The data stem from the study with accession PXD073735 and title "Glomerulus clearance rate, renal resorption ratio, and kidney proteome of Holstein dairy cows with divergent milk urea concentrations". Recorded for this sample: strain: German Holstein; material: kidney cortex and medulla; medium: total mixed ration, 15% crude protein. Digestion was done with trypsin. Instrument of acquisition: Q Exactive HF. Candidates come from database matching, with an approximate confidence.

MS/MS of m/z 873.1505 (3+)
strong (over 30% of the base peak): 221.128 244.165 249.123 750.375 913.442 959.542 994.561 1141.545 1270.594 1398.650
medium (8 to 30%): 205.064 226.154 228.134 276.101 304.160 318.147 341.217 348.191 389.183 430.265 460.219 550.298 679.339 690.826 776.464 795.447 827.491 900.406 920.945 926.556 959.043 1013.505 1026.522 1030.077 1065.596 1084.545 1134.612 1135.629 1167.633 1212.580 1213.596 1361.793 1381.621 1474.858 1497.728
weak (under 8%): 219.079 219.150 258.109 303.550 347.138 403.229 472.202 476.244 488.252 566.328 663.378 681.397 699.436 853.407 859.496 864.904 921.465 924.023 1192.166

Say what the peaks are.
y2-H2O: 226.15
y2: 244.17
GM(+15.99)A internal: 276.10
LGM(+15.99) internal: 318.15
b4: 341.22
GM(+15.99)AA internal: 347.14
LGM(+15.99)A internal: 389.18
y4: 430.27
b5: 488.25
b7-CH4SO: 566.33
y13^2: 681.40
y7: 699.44
y8: 827.49
y9: 926.56
y18^2: 959.04
y18^2 iso1: 959.54
y19^2: 994.56
y20^2: 1030.08
y21^2: 1065.60
y23-CH4SO^2: 1135.63
y23^2: 1167.63
y13: 1361.79
y14: 1474.86

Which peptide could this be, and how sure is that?
1. AVLGM(+15.99)AAAAEELLGQHLVQGVISVPK | 0.99
Further peaks fit a co-eluting peptide: TFVQEDIYAEFVER (2+, m/z 873.42): b2 249.12, y2 304.16, b3 348.19, y3 403.23, y4 550.30, y5 679.34, y6 750.38, y7 913.44, y8 1026.52, y9 1141.55, y10 1270.59, y11 1398.65